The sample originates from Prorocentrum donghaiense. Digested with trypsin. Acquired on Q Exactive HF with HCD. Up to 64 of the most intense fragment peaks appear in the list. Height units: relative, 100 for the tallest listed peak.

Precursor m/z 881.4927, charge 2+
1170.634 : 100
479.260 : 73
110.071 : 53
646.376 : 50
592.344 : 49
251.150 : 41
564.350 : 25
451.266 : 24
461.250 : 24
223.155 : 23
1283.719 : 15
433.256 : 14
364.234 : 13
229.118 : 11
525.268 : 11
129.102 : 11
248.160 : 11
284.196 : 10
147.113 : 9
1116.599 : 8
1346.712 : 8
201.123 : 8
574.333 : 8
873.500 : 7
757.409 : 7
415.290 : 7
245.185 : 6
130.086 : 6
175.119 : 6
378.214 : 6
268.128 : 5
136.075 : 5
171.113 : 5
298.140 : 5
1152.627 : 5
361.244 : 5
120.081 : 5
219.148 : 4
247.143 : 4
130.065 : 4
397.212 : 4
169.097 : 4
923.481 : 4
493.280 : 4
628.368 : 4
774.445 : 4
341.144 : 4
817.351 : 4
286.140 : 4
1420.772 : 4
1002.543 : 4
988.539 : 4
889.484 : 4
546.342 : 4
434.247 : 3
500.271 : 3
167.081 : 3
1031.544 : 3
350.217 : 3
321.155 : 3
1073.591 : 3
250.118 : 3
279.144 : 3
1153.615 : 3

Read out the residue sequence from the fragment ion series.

The neutral mass calculated from the precursor m/z 881.4927 and charge 2+ is 1760.971 Da.

y-ion series, C-terminus onward, starting at 19.018 (water plus a proton):
y1 147.113: +128.095 = K
y2 248.160: +101.047 = T
y3 361.244: +113.084 = L/I
y? 646.376: +285.132 = possibly E + R, or V + W (order not shown)
y? 873.500: +227.124 = possibly A + R, or L/I + N, or Q + V (order not shown)
y? 1002.543: +129.043 = E
y? 1073.591: +71.048 = A
y? 1170.634: +97.043 = P
y? 1283.719: +113.085 = L/I
y? 1420.772: +137.053 = H
From the last y ion to the whole peptide (MH+): 341.21 = a gap, left open

Take a proton (1.007) as the start and read the b series from the N-terminus:
b2 229.118: +228.111 = possibly D + L/I, or E + V, or M + P (order not shown)
b4 479.260: +250.142 = possibly H + L/I (order not shown)
b5 592.344: +113.084 = L/I
b? 889.484: +297.140 = a gap, left open
b? 988.539: +99.055 = V
b? 1116.599: +128.060 = Q

Between the cleavages of b 229.118 and y 1420.772, by the precursor mass: 113.10 = L/I

Together the steps give <228.111>LHLPAEVQ<285.132>LTK, with each open stretch written as its mass. L stands for leucine or isoleucine, which have the same mass.

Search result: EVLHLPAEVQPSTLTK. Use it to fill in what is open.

228.111 = EV (calculated 228.111)
285.132 = PST (calculated 285.132)
Its calculated mass is 1760.967 Da, and the precursor gives 1760.971.

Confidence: 99%
Explained peaks: 110.071 = imm. H, 129.102 = y1-H2O, 130.086 = y1-NH3, 147.113 = y1, 169.097 = int. PA, 201.123 = a2, 223.155 = int. LH-CO, 229.118 = b2, 248.160 = y2, 251.150 = int. LH, 268.128 = int. PST-H2O, 286.140 = int. PST, 298.140 = int. PAE, 350.217 = int. VLH, 361.244 = y3, 364.234 = int. LHL, 451.266 = a4, 461.250 = b4-H2O, 479.260 = b4, 500.271 = int. PSTLT, 525.268 = int. PAEVQ, 564.350 = a5, 574.333 = b5-H2O, 592.344 = b5, 628.368 = y6-H2O, 646.376 = y6, 757.409 = y7-NH3, 873.500 = y8, 889.484 = b8, 988.539 = b9, 1002.543 = y9, 1073.591 = y10, 1116.599 = b10, 1152.627 = y11-H2O, 1153.615 = y11-NH3, 1170.634 = y11, 1283.719 = y12, 1420.772 = y13